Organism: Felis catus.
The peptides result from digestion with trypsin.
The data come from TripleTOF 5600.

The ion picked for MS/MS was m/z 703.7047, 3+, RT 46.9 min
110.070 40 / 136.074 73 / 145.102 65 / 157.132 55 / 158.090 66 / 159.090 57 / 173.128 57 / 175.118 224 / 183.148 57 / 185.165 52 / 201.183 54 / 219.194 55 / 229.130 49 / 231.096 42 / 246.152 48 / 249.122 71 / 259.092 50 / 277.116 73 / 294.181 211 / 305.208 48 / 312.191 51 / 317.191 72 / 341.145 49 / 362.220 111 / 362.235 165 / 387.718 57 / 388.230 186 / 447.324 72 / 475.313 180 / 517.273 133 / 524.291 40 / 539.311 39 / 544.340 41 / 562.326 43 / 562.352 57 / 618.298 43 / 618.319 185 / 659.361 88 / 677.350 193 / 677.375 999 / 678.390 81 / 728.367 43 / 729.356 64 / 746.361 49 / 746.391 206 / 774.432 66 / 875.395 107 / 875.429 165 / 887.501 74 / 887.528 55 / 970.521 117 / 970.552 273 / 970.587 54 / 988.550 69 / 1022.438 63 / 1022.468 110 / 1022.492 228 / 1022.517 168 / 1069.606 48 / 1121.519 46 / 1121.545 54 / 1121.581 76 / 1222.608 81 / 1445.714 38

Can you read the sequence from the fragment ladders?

For precursor m/z 703.7047 and charge 3+: neutral mass 2108.092 Da.

y series, reading in from the C-terminus, initial value water plus a proton (19.018):
y1 175.118: +156.100 = R
y2 246.152: +71.034 = A
y3 317.191: +71.039 = A
y4 388.230: +71.039 = A
y5 517.273: +129.043 = E
y6 618.319: +101.046 = T
y7 746.391: +128.072 = Q
y8 875.429: +129.038 = E
y9 1022.492: +147.063 = F
y10 1121.545: +99.053 = V
y11 1222.608: +101.063 = T
From the final y ion to the full peptide (MH+): 886.49 = an open gap

Here is the b series, read from the N-terminus and starting from a proton (1.007):
b1 362.235: +361.228 = G with the terminal +304.21
b2 475.313: +113.078 = L/I
b3 562.352: +87.039 = S
b4 677.375: +115.023 = D
b5 774.432: +97.057 = P
b6 887.501: +113.069 = L/I
b7 988.550: +101.049 = T

With a calculated mass of 2108.106 Da, [iTRAQ8plex]-GISDPLTVFEQTEAAAR is the matched peptide. The ladders do not distinguish L from I.

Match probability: 99%
Fragment annotation: y1-NH3+ 158.090; y1+ 175.118; y2-NH3+ 229.130; int(TE) 231.096; y2+ 246.152; int(FE-CO) 249.122; int(FE) 277.116; int(PLT-H2O) 294.181; int(PLT) 312.191; y3+ 317.191; b1+ 362.235; y4+ 388.230; a2+ 447.324; b2+ 475.313; y5+ 517.273; b3-H2O+ 544.340; b3+ 562.352; y6+ 618.319; b4-H2O+ 659.361; b4+ 677.375; y7-H2O+ 728.367; y7-NH3+ 729.356; y7+ 746.391; b5+ 774.432; y8+ 875.429; b6+ 887.501; b7-H2O+ 970.552; b7+ 988.550; y9+ 1022.492; b8-H2O+ 1069.606; y10+ 1121.545; y11+ 1222.608